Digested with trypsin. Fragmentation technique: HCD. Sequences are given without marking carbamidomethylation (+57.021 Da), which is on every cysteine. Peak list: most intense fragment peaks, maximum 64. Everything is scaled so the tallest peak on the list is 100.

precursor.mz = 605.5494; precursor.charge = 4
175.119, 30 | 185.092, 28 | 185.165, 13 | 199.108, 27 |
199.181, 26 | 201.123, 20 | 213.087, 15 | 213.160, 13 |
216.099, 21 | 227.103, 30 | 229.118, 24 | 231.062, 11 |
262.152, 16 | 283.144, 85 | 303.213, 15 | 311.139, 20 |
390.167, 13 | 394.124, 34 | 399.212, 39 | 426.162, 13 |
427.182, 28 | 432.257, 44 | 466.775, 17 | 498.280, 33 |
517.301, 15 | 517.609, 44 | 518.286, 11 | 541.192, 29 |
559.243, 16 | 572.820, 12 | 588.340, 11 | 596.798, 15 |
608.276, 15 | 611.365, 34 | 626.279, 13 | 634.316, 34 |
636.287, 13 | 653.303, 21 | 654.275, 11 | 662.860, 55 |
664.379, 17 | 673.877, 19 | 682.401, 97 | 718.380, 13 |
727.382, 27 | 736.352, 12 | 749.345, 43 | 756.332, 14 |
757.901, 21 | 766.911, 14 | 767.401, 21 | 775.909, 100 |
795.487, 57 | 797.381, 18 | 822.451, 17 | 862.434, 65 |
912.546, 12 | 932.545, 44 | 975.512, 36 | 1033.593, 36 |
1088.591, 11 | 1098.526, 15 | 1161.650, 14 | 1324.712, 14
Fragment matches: y1 +R 175.12, y2 +S 262.15, y3 +H 399.21, y4 +V 498.28, y5 +L 611.37, y6 +A 682.40, y7 +L 795.49, y8 +H 932.55, y8++ 466.78, y9 +T 1033.59, y9++ 517.30, y10 +Q 1161.65, y11 +Y 1324.71, y11++ 662.86, y12++ +E 727.38, y13++ +P 775.91, y13+++ 517.61, b2 +FY 311.14, b3 +D 426.16, b4 +D 541.19, b5 +L 654.28, y10-NH3++ 572.82, y12-H2O++ 718.38, y13-H2O++ 766.91, y13-NH3++ 767.40, a2 283.14, a5 626.28, int. LV-CO 185.17, int. PE-CO 199.11, int. DL-CO 201.12, int. LV 213.16, int. TN 216.10, int. PE 227.10, int. DL 229.12, int. DD 231.06, int. PEY 390.17, int. YDD 394.12, int. PEYQTH 756.33
Best candidate: FYDDLTNPEYQTHLALVHSR (very strong)
Modifications: none
Chemical formula: C109H159N29O34
Error: +3.3 ppm
Backbone bonds with an ion: 17 of 19
Stretches of unproven order: F1-Y2, T6-N7